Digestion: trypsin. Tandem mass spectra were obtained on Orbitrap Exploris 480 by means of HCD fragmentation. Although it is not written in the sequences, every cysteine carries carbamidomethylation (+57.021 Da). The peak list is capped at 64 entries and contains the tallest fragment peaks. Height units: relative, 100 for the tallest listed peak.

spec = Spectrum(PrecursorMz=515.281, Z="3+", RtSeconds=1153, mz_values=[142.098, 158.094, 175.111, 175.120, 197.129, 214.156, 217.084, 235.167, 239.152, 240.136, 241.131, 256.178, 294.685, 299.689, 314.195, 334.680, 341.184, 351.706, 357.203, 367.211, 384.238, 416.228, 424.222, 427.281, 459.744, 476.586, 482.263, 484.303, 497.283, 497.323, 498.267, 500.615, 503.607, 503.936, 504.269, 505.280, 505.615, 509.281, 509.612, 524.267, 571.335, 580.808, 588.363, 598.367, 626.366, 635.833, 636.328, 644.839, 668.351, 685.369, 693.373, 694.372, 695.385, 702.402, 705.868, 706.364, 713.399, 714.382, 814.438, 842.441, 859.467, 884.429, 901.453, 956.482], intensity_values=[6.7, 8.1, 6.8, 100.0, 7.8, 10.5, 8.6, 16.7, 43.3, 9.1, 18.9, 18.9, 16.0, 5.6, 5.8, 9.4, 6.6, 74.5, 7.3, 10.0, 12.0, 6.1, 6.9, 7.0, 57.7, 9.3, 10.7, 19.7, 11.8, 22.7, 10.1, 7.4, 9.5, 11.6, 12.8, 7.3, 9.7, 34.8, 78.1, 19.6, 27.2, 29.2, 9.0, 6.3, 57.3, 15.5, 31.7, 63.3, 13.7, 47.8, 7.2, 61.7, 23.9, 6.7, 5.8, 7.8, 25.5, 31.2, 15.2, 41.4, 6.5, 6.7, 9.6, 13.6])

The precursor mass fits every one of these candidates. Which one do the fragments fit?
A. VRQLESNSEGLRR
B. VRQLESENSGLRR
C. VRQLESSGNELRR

Result: B, VRQLESENSGLRR. Count the b and y ions that match: 13 for A, 19 for B and 13 for C.

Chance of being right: 0.99
Labelled peaks: 175.120 is y(1); 509.612 is precursor-NH3+++; 351.706 is y(6)++; 644.839 is y(11)++; 459.744 is y(8)++; 626.366 is b(5); 685.369 is b(12)++; 239.152 is b(2)-NH3; 842.441 is b(7); 509.281 is precursor-H2O+++; 636.328 is y(11)-NH3++; 714.382 is y(12)-NH3++; 580.808 is y(10)++; 571.335 is y(5)-NH3; 713.399 is b(6); 695.385 is b(6)-H2O; 497.323 is b(4); 484.303 is y(4)-NH3; 524.267 is y(9)++; 256.178 is b(2); 294.685 is y(5)++; 635.833 is y(11)-H2O++; 956.482 is b(8); 384.238 is b(3); 482.263 is y(12)+++; 367.211 is b(3)-NH3; 901.453 is y(8)-NH3; 588.363 is y(5); 217.084 is int. ES; 158.094 is y(1)-NH3; 357.203 is b(6)++; 427.281 is y(3)-NH3; 702.402 is y(6); 598.367 is a(5); 416.228 is y(7)++; 314.195 is y(2)-NH3